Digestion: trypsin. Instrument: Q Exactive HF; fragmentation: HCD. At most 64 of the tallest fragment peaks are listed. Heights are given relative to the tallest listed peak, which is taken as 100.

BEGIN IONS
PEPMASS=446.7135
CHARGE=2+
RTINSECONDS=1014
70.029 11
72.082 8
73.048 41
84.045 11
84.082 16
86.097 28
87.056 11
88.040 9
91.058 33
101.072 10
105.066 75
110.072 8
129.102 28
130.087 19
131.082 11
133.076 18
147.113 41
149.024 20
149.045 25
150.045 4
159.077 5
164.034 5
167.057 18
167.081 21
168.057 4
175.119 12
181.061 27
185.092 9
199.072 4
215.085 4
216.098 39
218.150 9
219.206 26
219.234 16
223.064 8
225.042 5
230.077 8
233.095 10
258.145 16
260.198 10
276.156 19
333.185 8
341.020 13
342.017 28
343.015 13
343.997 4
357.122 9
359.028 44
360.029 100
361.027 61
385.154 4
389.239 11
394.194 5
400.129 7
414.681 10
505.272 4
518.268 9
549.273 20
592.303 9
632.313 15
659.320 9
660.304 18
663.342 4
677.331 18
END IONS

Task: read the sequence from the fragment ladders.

The neutral mass calculated from the precursor m/z 446.7135 and charge 2+ is 891.412 Da.

y series, read from the C-terminus, starting from water plus a proton (19.018):
y1 147.113: +128.095 = K
y2 276.156: +129.043 = E
y3 389.239: +113.083 = L/I
y4 549.273: +160.034 = C(+57.02)
y5 677.331: +128.058 = Q
Last y -> MH+ (whole peptide): 215.09 = tentatively N + T, or Q + S, order unknown

Result: <215.09>QC[Carbamidomethyl]LEK, incomplete where a mass is shown. Leu and Ile weigh the same, so both are written L.

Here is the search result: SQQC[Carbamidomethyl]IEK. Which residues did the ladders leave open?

SQ accounts for the 215.09 gap (calc. 215.091).
The peptide's calculated mass is 891.412 Da.

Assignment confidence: very strong, 99%
Fragment assignments:
- 84.045: immonium E-18
- 84.082: immonium K-17
- 86.097: immonium L/I
- 101.072: immonium Q
- 129.102: y1-18
- 130.087: y1-17
- 147.113: y1
- 199.072: b2-17
- 216.098: b2
- 258.145: y2-18
- 276.156: y2
- 389.239: y3
- 394.194: y6-18^2
- 549.273: y4
- 659.320: y5-18
- 660.304: y5-17
- 677.331: y5